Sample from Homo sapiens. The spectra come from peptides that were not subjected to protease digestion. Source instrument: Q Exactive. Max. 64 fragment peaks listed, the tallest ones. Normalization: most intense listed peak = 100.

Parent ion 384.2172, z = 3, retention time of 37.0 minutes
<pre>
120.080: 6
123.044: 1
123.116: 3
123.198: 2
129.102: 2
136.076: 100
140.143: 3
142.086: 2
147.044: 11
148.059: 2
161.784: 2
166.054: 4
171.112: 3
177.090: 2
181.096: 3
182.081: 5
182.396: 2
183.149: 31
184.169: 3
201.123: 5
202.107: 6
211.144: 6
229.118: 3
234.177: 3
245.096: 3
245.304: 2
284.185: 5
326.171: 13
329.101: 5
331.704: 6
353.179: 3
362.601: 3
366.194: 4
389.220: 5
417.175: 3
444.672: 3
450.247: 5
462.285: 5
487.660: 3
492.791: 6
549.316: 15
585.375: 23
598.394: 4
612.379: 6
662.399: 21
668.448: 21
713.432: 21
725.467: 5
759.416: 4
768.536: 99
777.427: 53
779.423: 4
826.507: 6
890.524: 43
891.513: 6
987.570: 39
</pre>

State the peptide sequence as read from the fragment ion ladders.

The neutral mass is 1149.630 Da for the 3+ precursor at m/z 384.2172.

With water plus a proton (19.018) as the starting point, the y ladder from the C-terminus reads:
y1 166.054: +147.036 = M(+15.99)
y3 450.247: +284.193 = a gap (could be K + R, in either order)
y4 549.316: +99.069 = V
y5 662.399: +113.083 = L/I
y6 777.427: +115.028 = D
y7 890.524: +113.097 = L/I
y8 987.570: +97.046 = P
Gap between the last y ion and the whole peptide (MH+): 163.07 = Y

Combined: YPLDLV[284.193]M[Oxidation]. These steps give only the mass of each gap. Mass does not tell L from I, so L stands for either.

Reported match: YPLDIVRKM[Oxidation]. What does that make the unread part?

284.193 Da is RK, whose residues add up to 284.196.
The whole peptide comes to 1149.622 Da, against 1149.630 measured.

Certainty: 99%
Fragment annotation: immonium Y (136.076), y6 (777.427), y7 (890.524), y8 (987.570), int(PL-CO) (183.149), y6-CH4SO (713.432), y5 (662.399), y4 (549.316), int(PLD) (326.171), int(PL) (211.144), y5++ (331.704), int(LD-CO) (201.123), y6++ (389.220), y3 (450.247), y6-H2O (759.416), y1 (166.054), int(LD) (229.118)